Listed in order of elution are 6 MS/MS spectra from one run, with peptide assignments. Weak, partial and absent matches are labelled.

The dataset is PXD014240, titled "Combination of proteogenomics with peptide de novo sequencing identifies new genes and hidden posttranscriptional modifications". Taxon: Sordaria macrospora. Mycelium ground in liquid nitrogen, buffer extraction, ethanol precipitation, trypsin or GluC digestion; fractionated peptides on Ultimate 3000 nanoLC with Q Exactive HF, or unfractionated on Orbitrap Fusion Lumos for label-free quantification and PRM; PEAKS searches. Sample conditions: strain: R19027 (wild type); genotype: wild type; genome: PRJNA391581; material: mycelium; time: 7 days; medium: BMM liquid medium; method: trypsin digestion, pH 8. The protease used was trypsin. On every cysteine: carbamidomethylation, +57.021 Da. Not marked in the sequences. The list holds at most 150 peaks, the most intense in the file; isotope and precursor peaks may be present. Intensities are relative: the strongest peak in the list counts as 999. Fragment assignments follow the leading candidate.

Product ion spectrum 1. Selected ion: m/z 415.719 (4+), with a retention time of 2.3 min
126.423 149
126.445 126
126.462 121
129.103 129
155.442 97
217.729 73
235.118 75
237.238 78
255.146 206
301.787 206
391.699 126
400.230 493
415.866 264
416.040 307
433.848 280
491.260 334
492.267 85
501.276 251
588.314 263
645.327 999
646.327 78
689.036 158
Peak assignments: 645.33 y7, 400.23 y4, 491.26 b4-NH3, 588.31 y6, 501.28 y5, 255.15 y2-NH3, 391.70 y8^2, 492.27 b4-NH3 13C, 646.33 y7 13C, 235.12 internal PH
Sequences that fit:
1) KLEHVSSPHGSTGAPR [probable, 90%]
Bonds covered: 5 of 15
Taxon: Sordaria macrospora
Precursor neutral mass: 1658.847 Da
Stretches of unproven order: K1-P8, G13-R16

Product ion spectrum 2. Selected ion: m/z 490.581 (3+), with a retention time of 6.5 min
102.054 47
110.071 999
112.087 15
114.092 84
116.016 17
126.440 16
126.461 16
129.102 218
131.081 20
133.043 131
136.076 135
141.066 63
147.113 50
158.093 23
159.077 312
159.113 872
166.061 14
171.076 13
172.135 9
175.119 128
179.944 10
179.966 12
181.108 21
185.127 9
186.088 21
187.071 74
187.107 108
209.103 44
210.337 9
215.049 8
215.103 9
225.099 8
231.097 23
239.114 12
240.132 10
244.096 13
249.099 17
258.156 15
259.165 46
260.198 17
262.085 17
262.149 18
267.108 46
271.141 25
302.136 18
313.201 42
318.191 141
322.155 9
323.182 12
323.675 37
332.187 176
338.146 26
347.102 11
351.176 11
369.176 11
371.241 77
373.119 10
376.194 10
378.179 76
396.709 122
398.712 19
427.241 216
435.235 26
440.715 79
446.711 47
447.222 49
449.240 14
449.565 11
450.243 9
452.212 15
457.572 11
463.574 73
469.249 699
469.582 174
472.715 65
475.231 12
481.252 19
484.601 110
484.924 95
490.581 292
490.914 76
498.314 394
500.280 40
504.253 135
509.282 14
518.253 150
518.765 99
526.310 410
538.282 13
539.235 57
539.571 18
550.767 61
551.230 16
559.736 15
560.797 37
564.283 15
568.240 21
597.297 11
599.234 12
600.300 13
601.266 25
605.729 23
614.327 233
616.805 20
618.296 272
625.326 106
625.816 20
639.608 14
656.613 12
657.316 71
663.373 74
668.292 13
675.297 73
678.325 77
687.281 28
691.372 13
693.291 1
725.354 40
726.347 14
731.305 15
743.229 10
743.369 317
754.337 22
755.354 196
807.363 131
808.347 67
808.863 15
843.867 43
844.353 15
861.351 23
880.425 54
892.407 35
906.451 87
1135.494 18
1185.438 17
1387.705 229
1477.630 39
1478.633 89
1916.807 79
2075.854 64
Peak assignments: 110.07 Imm-H, 469.25 precursor-CH4SO^3, 526.31 b5, 498.31 a5, 743.37 y6-CH4SO, 490.58 precursor^3, 614.33 y5-CH4SO, 427.24 b4, 332.19 b6^2, 469.58 precursor-CH4SO^3 13C, 518.25 b9^2, 807.36 y6, 175.12 y1, 396.71 b7^2, 906.45 b8, 440.72 y7-CH4SO^2, 678.33 y5, 371.24 y3-CH4SO, 490.91 precursor^3 13C, 663.37 b6, 657.32 y11^2, 472.72 y7^2, 880.43 y7-CH4SO, 102.05 Imm-E, 313.20 b3, 500.28 y4-CH4SO, 323.68 b6-NH3^2, 435.24 y3, 271.14 internal GVN, 158.09 y1-NH3, 258.16 y2-CH4SO, 564.28 y4, 112.09 Imm-R-NH3, 509.28 b5-NH3, 323.18 b6-H2O^2, 351.18 internal NVH, 322.16 y2, 450.24 internal VNVH
Sequences that fit:
1) RGVNVHENEIM[+15.9949]R [secure, 99%]
Bonds covered: 10 of 11
Taxon: Sordaria macrospora
Precursor neutral mass: 1468.721 Da
Stretches of unproven order: G2-V3

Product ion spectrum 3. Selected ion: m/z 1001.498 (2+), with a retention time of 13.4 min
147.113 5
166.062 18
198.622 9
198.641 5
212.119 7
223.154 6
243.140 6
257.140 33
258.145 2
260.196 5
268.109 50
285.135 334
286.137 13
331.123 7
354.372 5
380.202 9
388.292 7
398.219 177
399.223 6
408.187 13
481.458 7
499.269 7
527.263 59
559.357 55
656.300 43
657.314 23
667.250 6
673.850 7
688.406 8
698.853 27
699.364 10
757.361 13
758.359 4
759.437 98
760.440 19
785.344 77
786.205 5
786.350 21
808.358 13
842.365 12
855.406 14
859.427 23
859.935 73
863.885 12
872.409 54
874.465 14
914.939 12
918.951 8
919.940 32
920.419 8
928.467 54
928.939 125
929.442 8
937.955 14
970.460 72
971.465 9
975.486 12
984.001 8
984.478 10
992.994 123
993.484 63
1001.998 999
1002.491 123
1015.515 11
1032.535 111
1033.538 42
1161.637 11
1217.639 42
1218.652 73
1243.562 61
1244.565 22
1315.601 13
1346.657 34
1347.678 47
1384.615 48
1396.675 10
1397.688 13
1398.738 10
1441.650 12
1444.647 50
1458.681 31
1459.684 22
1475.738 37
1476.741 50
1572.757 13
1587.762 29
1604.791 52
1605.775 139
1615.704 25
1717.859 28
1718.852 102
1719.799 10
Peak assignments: 285.14 b2, 398.22 b3, 992.99 precursor-NH3^2, 1032.54 y10, 759.44 y7, 785.34 b6, 970.46 b8, 1243.56 b11, 527.26 b4, 559.36 y5, 1604.79 y15, 1476.74 y14 13C, 656.30 b5, 1033.54 y10 13C, 1217.64 y12, 1475.74 y14, 257.14 a2, 919.94 b17-NH3^2, 1587.76 y15-NH3, 1717.86 y16, 859.43 y16^2, 1244.57 b11 13C, 786.35 b6 13C, 760.44 y7 13C, 874.47 y8, 286.14 b2 13C, 842.37 b7, 1015.52 y10-NH3, 971.47 b8 13C, 918.95 y17-H2O^2, 688.41 y6, 673.85 y13^2, 388.29 y3, 499.27 a4, 399.22 b3 13C, 147.11 y1, 260.20 y2, 258.15 a2 13C
Sequences that fit:
1) FHIEEEGKGTDAEGNKIK [secure, 99%]
Bonds covered: 14 of 17
Taxon: Sordaria macrospora
Precursor neutral mass: 2000.981 Da
Stretches of unproven order: F1-H2, G9-T10, G14-N15

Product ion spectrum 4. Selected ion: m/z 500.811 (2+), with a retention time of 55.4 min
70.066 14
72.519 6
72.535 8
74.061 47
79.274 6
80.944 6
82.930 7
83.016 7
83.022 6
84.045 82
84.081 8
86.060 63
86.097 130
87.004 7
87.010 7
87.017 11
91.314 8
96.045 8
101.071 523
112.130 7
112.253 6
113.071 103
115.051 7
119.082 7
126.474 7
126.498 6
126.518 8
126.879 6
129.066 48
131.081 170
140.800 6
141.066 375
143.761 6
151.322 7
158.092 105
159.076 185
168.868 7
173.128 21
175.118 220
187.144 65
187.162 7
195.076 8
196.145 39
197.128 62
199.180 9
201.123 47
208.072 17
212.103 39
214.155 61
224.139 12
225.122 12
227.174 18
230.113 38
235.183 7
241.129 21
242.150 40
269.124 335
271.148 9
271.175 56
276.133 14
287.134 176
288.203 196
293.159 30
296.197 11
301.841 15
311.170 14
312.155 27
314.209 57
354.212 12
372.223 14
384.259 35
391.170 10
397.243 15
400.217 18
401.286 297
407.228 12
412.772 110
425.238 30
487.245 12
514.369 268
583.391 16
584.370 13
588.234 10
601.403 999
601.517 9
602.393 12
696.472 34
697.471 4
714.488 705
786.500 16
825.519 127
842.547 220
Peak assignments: 601.40 y5, 714.49 y6, 101.07 Imm-Q, 141.07 b2-H2O, 269.12 b3-H2O, 401.29 y3, 842.55 y7, 175.12 y1, 288.20 y2, 159.08 b2, 287.13 b3, 131.08 a2, 86.10 Imm-L/I, 825.52 y7-NH3, 412.77 y7-H2O^2, 158.09 y1-NH3, 84.05 Imm-Q-NH3, 214.16 internal QL-CO, 314.21 internal LLS, 271.18 y2-NH3, 201.12 internal LS, 242.15 internal QL, 384.26 y3-NH3, 696.47 y6-H2O, 173.13 internal LS-CO, 400.22 b4, 227.17 internal LL, 583.39 y5-H2O, 372.22 a4, 584.37 y5-NH3, 296.20 internal LLS-H2O, 199.18 internal LL-CO, 697.47 y6-H2O 13C
Sequences that fit:
1) SAQLLSLLR [favoured, 75%]
Precursor neutral mass: 999.607 Da

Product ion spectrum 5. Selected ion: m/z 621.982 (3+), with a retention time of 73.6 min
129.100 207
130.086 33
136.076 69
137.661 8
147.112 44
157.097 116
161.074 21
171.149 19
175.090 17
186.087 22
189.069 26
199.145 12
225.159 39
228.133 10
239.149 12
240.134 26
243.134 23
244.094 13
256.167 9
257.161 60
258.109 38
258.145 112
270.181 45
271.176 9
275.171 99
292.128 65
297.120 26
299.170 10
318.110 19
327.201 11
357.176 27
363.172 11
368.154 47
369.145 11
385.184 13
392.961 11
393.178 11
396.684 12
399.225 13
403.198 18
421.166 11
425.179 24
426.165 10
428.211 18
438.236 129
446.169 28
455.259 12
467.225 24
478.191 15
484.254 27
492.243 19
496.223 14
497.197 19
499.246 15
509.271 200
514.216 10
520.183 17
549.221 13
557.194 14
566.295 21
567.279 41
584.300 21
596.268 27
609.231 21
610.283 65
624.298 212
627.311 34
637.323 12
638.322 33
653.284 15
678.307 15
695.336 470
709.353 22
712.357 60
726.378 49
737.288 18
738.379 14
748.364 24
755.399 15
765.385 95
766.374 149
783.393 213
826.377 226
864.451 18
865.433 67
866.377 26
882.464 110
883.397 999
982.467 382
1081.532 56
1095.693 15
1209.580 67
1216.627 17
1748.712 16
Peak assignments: 883.40 y8, 695.34 y6, 982.47 y9, 826.38 y7, 783.39 b9, 624.30 y5, 129.10 a2, 509.27 y4, 766.37 b9-NH3, 438.24 y3, 157.10 b2, 258.15 y2-NH3, 882.46 b10, 275.17 y2, 765.39 b9-H2O, 136.08 Imm-Y, 865.43 b10-NH3, 1209.58 y12, 292.13 internal YQ, 712.36 b8, 257.16 y2-H2O, 1081.53 y10, 270.18 b3, 147.11 y1, 567.28 b6-NH3, 258.11 internal ADA, 638.32 b7-NH3, 130.09 y1-NH3, 357.18 internal LEN, 189.07 internal GM, 866.38 y8-NH3, 243.13 internal LE, 186.09 internal NA, 584.30 b6, 161.07 internal GM-CO, 566.30 b6-H2O, 492.24 y4-NH3, 318.11 internal MAD, 171.15 internal VV-CO, 864.45 b10-H2O, 428.21 internal LENA, 478.19 internal DAYQ, 755.40 a9, 678.31 y6-NH3, 244.09 internal EN, 399.23 b4, 637.32 b7-H2O, 199.15 internal VV, 327.20 internal GAVV, 228.13 internal GAV, 299.17 internal AGAV, 256.17 internal VVG
Sequences that fit:
1) GVLENAAGAVVGMADAYQK [secure, 99%]
Bonds covered: 16 of 18
Taxon: Sordaria macrospora
Precursor neutral mass: 1862.924 Da
Stretches of unproven order: G1-V2, N5-A6

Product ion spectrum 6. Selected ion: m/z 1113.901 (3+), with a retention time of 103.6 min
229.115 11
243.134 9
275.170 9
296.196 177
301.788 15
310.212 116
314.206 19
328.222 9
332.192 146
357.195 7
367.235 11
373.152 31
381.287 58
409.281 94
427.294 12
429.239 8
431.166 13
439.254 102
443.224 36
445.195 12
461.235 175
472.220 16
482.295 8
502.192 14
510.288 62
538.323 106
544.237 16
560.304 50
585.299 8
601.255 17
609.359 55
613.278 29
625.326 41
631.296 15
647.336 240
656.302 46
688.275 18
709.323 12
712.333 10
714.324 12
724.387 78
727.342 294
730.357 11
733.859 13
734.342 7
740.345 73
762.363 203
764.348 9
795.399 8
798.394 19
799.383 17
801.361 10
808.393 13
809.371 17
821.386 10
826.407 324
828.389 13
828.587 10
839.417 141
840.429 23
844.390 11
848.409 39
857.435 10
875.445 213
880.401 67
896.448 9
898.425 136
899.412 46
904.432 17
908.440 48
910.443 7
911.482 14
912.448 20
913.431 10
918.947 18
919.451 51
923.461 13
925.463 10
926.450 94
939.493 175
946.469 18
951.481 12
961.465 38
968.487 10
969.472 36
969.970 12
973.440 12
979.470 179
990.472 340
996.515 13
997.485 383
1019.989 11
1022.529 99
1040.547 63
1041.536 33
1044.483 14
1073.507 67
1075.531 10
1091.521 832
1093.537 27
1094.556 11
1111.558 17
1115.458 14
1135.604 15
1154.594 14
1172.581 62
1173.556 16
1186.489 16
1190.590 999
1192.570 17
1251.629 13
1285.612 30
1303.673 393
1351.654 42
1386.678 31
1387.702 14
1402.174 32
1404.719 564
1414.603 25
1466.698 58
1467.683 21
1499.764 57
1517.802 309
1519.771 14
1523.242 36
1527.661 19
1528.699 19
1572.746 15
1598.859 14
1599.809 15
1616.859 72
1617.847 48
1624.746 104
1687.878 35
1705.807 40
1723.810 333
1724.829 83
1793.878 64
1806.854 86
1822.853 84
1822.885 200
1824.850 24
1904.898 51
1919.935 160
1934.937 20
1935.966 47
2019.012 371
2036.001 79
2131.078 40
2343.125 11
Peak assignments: 1190.59 y11, 1091.52 y10, 1404.72 y13, 1303.67 y12, 997.49 b10, 2019.01 b19-H2O, 990.47 y9, 1723.81 b16, 1517.80 y14, 727.34 internal PKEDWA, 647.34 y6, 875.45 y8, 762.36 y7, 1822.89 b17, 979.47 b10-H2O, 296.20 b3, 461.24 y4, 332.19 y3, 839.42 b8, 310.21 internal PVI, 538.32 b5, 439.25 internal PVIE, 409.28 b4, 926.45 b9, 724.39 b7, 1616.86 y15, 1073.51 y10-H2O, 1172.58 y11-H2O, 510.29 internal PVIEA, 381.29 a4, 1466.70 b14, 609.36 b6, 560.30 y5, 908.44 b9-H2O, 1935.97 b18, 656.30 internal PKEDW, 1705.81 b16-H2O, 443.22 y4-H2O, 373.15 internal DWA, 314.21 internal VLT, 1173.56 y11-NH3, 472.22 internal DWAV, 502.19 internal EDWA, 1598.86 y15-H2O, 1387.70 y13-NH3, 733.86 b14^2, 427.29 internal VLTI, 973.44 y9-NH3, 445.20 internal TDLD, 857.44 y8-H2O, 968.49 b18^2, 243.13 internal IE, 328.22 internal LTI, 275.17 y2
Sequences that fit:
1) VPVIEADDSAPKEDWAVLTIVTDLDSVEGQK [secure, 99%]
Bonds covered: 23 of 30
Taxon: Sordaria macrospora
Precursor neutral mass: 3338.681 Da
Stretches of unproven order: V1-V3, P11-D14, W15-A16, Q30-K31